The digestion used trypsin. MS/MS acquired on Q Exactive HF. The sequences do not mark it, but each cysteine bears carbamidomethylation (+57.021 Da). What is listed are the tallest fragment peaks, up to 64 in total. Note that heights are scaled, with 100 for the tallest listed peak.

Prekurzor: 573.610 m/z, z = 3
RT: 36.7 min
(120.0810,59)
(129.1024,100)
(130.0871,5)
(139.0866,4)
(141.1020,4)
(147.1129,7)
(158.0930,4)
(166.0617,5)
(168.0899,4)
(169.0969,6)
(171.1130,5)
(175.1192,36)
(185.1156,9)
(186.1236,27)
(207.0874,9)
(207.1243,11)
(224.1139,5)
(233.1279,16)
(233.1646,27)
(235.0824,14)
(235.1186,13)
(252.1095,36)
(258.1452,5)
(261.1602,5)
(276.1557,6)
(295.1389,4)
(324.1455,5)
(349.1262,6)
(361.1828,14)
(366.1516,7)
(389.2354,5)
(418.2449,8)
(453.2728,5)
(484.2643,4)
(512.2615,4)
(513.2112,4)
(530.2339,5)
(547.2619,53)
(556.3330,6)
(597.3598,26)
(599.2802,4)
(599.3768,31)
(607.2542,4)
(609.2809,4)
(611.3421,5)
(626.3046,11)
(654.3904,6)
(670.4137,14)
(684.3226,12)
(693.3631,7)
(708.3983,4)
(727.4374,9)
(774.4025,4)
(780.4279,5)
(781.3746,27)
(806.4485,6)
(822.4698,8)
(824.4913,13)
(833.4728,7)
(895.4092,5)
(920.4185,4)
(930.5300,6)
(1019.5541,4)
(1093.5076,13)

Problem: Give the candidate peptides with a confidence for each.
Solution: FLNHNPTNPHWADR
Estimated confidence: very high

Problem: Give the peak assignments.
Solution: 120.08 is imm. F | 158.09 is y(1)-NH3 | 175.12 is y(1) | 233.16 is a(2) | 261.16 is b(2) | 361.18 is y(3) | 366.15 is internal NHN | 484.26 is a(4) | 512.26 is b(4) | 530.23 is y(4)-NH3 | 547.26 is y(4) | 609.28 is b(5)-NH3 | 626.30 is b(5) | 684.32 is y(5) | 781.37 is y(6) | 895.41 is y(7) | 1093.51 is y(9)